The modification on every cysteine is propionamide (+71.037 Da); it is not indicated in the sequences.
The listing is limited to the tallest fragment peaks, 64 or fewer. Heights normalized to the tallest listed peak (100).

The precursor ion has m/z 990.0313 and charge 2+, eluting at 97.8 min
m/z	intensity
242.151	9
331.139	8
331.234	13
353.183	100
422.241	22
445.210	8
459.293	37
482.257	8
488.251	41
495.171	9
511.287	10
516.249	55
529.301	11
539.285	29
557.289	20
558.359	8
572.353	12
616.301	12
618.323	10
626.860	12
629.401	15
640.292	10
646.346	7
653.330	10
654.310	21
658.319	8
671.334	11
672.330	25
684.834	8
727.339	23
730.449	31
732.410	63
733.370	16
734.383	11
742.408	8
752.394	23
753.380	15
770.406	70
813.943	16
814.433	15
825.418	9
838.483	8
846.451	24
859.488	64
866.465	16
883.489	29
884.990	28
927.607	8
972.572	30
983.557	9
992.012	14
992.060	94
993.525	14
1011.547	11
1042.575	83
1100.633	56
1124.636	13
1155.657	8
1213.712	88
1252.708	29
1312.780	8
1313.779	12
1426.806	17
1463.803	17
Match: [-17.0265]-QLQYPNPLPVLSGAELEK - probable
Modified residues: cyclisation to pyroglutamate on the N-terminus; Formula: C91H143N21O28; Cleavages seen: 8 of 17; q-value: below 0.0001; Species: Homo sapiens; Neutral mass: 1978.048 Da
Ion assignments:
242.151	9	n/a
331.139	8	n/a
331.234	13	n/a
353.183	100	b3
422.241	22	int(PNPL)
445.210	8	n/a
459.293	37	n/a
482.257	8	n/a
488.251	41	a4
495.171	9	n/a
511.287	10	n/a
516.249	55	b4
529.301	11	n/a
539.285	29	n/a
557.289	20	n/a
558.359	8	n/a
572.353	12	n/a
616.301	12	n/a
618.323	10	n/a
626.860	12	y12^2
629.401	15	n/a
640.292	10	n/a
646.346	7	y6
653.330	10	n/a
654.310	21	n/a
658.319	8	n/a
671.334	11	n/a
672.330	25	n/a
684.834	8	n/a
727.339	23	b6
730.449	31	n/a
732.410	63	y14^2
733.370	16	y7
734.383	11	n/a
742.408	8	n/a
752.394	23	n/a
753.380	15	n/a
770.406	70	n/a
813.943	16	y15^2
814.433	15	n/a
825.418	9	n/a
838.483	8	n/a
846.451	24	y8
859.488	64	n/a
866.465	16	n/a
883.489	29	n/a
884.990	28	n/a
927.607	8	n/a
972.572	30	n/a
983.557	9	n/a
992.012	14	n/a
992.060	94	n/a
993.525	14	n/a
1011.547	11	n/a
1042.575	83	y10
1100.633	56	n/a
1124.636	13	n/a
1155.657	8	y11
1213.712	88	n/a
1252.708	29	y12
1312.780	8	n/a
1313.779	12	n/a
1426.806	17	n/a
1463.803	17	y14

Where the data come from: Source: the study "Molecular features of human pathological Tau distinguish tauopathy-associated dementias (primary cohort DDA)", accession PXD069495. The biological source of the sample is Homo sapiens. The sample: material: cerebral cortex; clinical group: Alzheimer disease; extract: sarkosyl-insoluble fraction. The peptides come from proteins digested with trypsin. Data acquired on timsTOF Pro.